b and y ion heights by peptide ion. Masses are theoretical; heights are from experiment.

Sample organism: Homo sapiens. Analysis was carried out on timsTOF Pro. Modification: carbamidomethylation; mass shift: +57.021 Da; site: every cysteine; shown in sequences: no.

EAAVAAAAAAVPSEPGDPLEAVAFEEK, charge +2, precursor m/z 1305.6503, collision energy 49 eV
  276.155,37.9 <y2>
  405.198,48.3 <y3>
  442.230,13.2 <b5>
  513.267,53.9 <b6>
  552.266,59.3 <y4>
  584.304,59.3 <b7>
  623.304,30.2 <y5>
  655.341,89.6 <b8>
  722.372,38.5 <y6>
  726.378,42.8 <b9>
  793.409,11.0 <y7>
  797.415,100.0 <b10>
  896.484,96.1 <b11>
  922.452,22.0 <y8>
  1132.589,20.9 <y10>
  1304.637,35.7 <y12>
  1306.664,22.0 <b15>
  1401.690,5.5 <y13>
  1617.764,19.8 <y15>

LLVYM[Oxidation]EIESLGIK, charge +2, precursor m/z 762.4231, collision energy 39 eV
  227.175,100.0 <b2>
  317.218,71.6 <y3>
  326.244,84.3 <b3>
  430.302,55.9 <y4>
  489.307,44.1 <b4>
  517.334,94.1 <y5>
  636.343,68.6 <b5>
  646.377,49.0 <y6>
  759.461,70.6 <y7>
  765.385,21.6 <b6>
  888.504,49.0 <y8>
  1035.539,63.7 <y9>
  1198.602,77.4 <y10>
  1297.671,10.8 <y11>

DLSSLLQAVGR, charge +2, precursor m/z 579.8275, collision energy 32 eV
  229.118,37.2 <b2>
  232.140,25.2 <y2>
  316.150,27.7 <b3>
  331.209,29.9 <y3>
  402.246,40.5 <y4>
  403.182,29.6 <b4>
  516.266,13.5 <b5>
  530.305,100.0 <y5>
  629.350,12.4 <b6>
  643.389,98.2 <y6>
  756.473,29.2 <y7>
  757.409,9.1 <b7>
  828.446,3.6 <b8>
  843.505,25.9 <y8>
  930.537,64.9 <y9>

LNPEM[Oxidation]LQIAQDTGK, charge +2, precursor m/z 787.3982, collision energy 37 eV
  228.134,54.8 <b2>
  305.182,41.1 <y3>
  325.187,60.3 <b3>
  420.209,16.4 <y4>
  548.267,79.4 <y5>
  601.265,97.3 <b5>
  619.305,93.2 <y6>
  714.349,100.0 <b6>
  732.389,74.0 <y7>
  842.408,60.3 <b7>
  860.447,16.4 <y8>
  973.531,15.1 <y9>
  1026.529,79.4 <b9>
  1120.567,37.0 <y10>
  1249.609,69.9 <y11>
  1346.662,32.9 <y12>